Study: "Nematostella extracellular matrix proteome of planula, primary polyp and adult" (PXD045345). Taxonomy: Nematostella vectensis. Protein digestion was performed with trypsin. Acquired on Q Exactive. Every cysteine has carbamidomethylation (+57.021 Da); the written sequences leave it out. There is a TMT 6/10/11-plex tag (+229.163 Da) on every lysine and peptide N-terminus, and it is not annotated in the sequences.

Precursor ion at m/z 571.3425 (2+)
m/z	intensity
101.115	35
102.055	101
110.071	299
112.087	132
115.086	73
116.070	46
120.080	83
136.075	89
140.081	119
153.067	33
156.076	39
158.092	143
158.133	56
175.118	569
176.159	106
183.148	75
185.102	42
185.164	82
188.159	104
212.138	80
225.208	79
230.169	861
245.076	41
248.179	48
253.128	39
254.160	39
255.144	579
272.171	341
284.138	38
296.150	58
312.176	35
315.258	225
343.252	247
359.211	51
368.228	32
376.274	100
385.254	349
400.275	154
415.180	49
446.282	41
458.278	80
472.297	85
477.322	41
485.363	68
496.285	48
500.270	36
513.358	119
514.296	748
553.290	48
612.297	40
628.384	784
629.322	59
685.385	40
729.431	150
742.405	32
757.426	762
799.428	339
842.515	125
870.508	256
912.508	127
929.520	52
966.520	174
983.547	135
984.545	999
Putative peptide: IGIDELPR, 99%
Precursor mass error: -0.1 ppm
Explained intensity: 67%
Organism: Nematostella vectensis
Order not fixed by the main ion series: none
Peaks accounted for: y1 +R = 175.118, y2 +P = 272.171, y3 +L = 385.254, y4 +E = 514.296, y5 +D = 629.322, y6 +I = 742.405, y7 +G = 799.428, b1 +I = 343.252, b2 +G = 400.275, b3 +I = 513.358, b4 +D = 628.384, b5 +E = 757.426, b6 +L = 870.508, y1-17 = 158.092, y2-18 = 254.160, y2-17 = 255.144, y3-17 = 368.228, y4-18 = 496.285, y5-17 = 612.297, a1 = 315.258, a3 = 485.363, a5 = 729.431, a6 = 842.515, int(DE) = 245.076, int(GIDE) = 415.180, imm E = 102.055, imm R-17 = 112.087, tag ion = 230.169